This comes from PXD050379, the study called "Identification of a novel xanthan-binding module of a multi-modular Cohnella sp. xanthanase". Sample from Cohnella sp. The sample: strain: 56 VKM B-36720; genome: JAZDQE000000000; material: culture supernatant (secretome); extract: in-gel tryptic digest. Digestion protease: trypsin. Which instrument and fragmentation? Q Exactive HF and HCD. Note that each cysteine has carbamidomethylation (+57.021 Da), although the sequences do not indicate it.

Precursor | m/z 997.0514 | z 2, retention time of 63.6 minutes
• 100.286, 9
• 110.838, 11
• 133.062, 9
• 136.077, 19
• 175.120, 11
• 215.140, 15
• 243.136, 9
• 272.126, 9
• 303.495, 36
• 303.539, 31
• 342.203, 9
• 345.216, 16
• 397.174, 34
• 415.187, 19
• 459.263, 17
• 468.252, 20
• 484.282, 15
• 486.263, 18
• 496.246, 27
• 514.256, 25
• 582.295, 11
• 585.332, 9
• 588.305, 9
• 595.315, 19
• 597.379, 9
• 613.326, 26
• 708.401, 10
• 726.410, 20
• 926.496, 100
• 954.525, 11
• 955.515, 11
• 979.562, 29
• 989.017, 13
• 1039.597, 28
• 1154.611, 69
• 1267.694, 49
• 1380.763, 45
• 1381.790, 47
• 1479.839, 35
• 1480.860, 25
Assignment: ELGDVVLLDIPQLENPTK
Assignment confidence: 99%
PTMs: none; Molecular formula: C89H149N21O30; Monoisotopic mass: 1992.0779 Da; Intensity explained: 66%; Backbone bonds with an ion: 11 of 17; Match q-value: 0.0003; Protein: Malate dehydrogenase (mdh, A0A3D9KDZ7); Neutral mass: 1992.088 Da; Order taken from the database: E1-L2, G3-D4, P11-L13, P16-K18
Fragment annotation:
m/z 345.216: y3
m/z 459.263: y4
m/z 588.305: y5
m/z 926.496: y8
m/z 1039.597: y9
m/z 1154.611: y10
m/z 1267.694: y11
m/z 1479.839: y13
m/z 243.136: b2
m/z 415.187: b4
m/z 514.256: b5
m/z 613.326: b6
m/z 726.410: b7
m/z 954.525: b9
m/z 397.174: b4-H2O
m/z 496.246: b5-H2O
m/z 595.315: b6-H2O
m/z 708.401: b7-H2O
m/z 215.140: a2
m/z 486.263: a5
m/z 585.332: a6
m/z 272.126: GDV internal
m/z 342.203: LLD internal
m/z 468.252: PQLE internal
m/z 582.295: PQLEN internal